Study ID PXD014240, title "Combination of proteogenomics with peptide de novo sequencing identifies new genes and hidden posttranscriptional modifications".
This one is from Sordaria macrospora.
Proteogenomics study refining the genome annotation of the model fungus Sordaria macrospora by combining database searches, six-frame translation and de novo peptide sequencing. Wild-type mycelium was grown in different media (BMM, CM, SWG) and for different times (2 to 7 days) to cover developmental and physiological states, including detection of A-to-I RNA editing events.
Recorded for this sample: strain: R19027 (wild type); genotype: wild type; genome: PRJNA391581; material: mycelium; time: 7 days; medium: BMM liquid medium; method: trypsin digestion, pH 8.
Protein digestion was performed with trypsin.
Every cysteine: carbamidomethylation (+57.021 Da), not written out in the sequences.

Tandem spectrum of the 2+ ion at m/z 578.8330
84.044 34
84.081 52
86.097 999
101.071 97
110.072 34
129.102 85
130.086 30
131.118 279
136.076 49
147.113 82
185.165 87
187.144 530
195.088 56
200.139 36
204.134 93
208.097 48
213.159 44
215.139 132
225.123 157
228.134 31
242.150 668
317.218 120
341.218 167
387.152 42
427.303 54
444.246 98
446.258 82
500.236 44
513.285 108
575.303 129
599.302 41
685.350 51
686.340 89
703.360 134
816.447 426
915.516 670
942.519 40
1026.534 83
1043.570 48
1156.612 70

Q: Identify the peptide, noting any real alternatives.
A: IQVLQEELGK - high, 99%

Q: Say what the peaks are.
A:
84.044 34 Imm-E-H2O
84.081 52 Imm-K-NH3
86.097 999 Imm-L/I
101.071 97 Imm-Q
110.072 34 unassigned
129.102 85 y1-H2O
130.086 30 y1-NH3
131.118 279 unassigned
136.076 49 unassigned
147.113 82 y1
185.165 87 internal-VL-CO
187.144 530 unassigned
195.088 56 unassigned
200.139 36 internal-QV-CO
204.134 93 y2
208.097 48 unassigned
213.159 44 internal-VL
215.139 132 unassigned
225.123 157 b2-NH3
228.134 31 internal-QV
242.150 668 b2
317.218 120 y3
341.218 167 b3
387.152 42 internal-QEE
427.303 54 unassigned
444.246 98 unassigned
446.258 82 y4
500.236 44 internal-LQEE
513.285 108 y9-H2O 2+
575.303 129 y5
599.302 41 unassigned
685.350 51 y6-H2O
686.340 89 y6-NH3
703.360 134 y6
816.447 426 y7
915.516 670 y8
942.519 40 unassigned
1026.534 83 unassigned
1043.570 48 y9
1156.612 70 unassigned

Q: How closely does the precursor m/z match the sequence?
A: Error in ppm: +1.3 (calculated m/z 578.8322).

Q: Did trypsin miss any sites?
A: No.

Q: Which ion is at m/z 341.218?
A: At m/z 341.218 the ion is b3, which denotes the first 3 residues (IQV), charge 1+.